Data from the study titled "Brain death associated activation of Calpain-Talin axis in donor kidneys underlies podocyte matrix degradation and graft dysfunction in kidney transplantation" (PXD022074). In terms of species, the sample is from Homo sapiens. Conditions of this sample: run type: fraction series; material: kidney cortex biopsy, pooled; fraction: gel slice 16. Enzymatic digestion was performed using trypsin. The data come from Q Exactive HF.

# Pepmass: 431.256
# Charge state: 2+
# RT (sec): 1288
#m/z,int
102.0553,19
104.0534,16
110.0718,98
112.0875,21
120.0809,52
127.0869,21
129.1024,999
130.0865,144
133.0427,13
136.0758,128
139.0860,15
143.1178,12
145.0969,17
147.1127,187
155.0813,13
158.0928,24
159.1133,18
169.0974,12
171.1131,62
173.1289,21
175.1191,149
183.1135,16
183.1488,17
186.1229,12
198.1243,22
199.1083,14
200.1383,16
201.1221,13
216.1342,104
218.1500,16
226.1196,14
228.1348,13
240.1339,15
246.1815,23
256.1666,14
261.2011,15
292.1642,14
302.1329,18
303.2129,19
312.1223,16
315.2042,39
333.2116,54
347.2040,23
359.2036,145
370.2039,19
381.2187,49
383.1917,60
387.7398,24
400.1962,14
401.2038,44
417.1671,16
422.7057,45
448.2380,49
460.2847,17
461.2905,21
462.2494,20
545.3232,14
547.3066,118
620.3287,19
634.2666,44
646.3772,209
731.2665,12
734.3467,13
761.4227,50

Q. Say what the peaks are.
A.
  147.1127 y1 +K
  246.1815 y2 +V
  333.2116 y3 +S
  448.2380 y4 +D
  547.3066 y5 +V
  646.3772 y6 +V
  387.7398 y7++ +K
  216.1342 b2 +SK
  315.2042 b3 +V
  129.1024 y1-H2O
  130.0865 y1-NH3
  198.1243 b2-H2O
  199.1083 b2-NH3
  302.1329 int(VDS)
  401.2038 int(VVDS)

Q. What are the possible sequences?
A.
  SKVVDSVK - 99%

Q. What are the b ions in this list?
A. b2 and b3.

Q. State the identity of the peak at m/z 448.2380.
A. m/z 448.2380 is due to y4, that is, the last 4 residues (DSVK), charge 1+.